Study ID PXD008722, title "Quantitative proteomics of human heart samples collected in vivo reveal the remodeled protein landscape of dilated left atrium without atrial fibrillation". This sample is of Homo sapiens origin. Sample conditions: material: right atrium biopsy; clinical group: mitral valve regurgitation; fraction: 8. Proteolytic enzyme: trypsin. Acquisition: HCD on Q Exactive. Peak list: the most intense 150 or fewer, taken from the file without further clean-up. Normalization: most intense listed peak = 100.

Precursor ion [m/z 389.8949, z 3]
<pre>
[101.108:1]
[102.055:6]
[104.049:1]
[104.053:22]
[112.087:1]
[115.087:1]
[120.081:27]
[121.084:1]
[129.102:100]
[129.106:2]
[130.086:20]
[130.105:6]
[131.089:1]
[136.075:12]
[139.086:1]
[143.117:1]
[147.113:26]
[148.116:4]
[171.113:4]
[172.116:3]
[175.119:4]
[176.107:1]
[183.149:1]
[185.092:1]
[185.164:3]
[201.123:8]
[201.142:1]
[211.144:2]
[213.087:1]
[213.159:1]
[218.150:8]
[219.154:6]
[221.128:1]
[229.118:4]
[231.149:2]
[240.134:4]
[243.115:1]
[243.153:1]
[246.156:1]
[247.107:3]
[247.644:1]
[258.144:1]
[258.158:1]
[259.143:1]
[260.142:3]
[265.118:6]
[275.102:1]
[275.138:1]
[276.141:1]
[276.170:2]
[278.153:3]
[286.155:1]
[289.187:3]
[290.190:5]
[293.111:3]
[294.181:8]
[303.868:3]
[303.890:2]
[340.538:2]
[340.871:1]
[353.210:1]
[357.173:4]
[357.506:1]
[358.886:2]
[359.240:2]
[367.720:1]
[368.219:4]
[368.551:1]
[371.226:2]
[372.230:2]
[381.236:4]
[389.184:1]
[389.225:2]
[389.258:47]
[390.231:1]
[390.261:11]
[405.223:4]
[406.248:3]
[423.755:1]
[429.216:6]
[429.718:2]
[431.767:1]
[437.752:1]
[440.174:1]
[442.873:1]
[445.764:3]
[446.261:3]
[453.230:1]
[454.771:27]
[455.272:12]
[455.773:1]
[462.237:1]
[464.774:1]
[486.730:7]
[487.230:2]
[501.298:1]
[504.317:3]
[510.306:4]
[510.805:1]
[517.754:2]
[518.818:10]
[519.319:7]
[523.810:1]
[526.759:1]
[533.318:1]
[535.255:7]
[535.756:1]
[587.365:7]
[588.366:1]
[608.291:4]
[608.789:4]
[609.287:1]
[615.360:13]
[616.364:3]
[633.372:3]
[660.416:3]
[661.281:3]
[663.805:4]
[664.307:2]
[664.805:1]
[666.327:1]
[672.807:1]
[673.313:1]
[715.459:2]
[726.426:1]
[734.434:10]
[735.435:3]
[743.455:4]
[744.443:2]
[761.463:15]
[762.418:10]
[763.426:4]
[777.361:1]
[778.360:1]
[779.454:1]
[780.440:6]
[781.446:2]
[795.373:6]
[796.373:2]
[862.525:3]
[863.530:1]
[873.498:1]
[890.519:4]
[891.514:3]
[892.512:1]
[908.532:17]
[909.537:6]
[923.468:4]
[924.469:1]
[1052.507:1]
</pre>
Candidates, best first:
  MKFTRPLFK (confidence 0.99)
Bond coverage: 7 of 8
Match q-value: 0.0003
Source protein: Leukotriene A-4 hydrolase (LTA4H, P09960)
Position in protein: 565-573
Taxon: Homo sapiens
Precursor neutral mass: 1166.663 Da
Order not fixed by the main ion series: P6-L7
Ion assignments: y1-H2O+ = 129.102, imm. F = 120.081, y7++ = 454.771, y1+ = 147.113, imm. M = 104.053, y1-NH3+ = 130.086, y7+ = 908.532, y6+ = 761.463, y7++ 13C = 455.272, y8++ = 518.818, y2+ = 294.181, y8++ 13C = 519.319, y1-H2O+ 13C = 130.105, y7+ 13C = 909.537, y1+ 13C = 148.116, internal-FTR = 405.223, y6-H2O+ = 743.455, y7-H2O+ = 890.519, y8-NH3++ = 510.306, y6++ = 381.236, b2+ = 260.142, y7-NH3++ = 446.261, y4+ = 504.317, y5+ = 660.416, y7-H2O++ = 445.764, y2-H2O+ = 276.170, y6-H2O++ = 372.230, y6-NH3+ = 744.443, imm. F 13C = 121.084, y1-NH3+ 13C = 131.089, internal-KFTR = 533.318, b2-NH3+ = 243.115, b7++ = 437.752, imm. K = 101.108, imm. R-NH3 = 112.087, y8-NH3++ 13C = 510.805, y7++ 13C2 = 455.773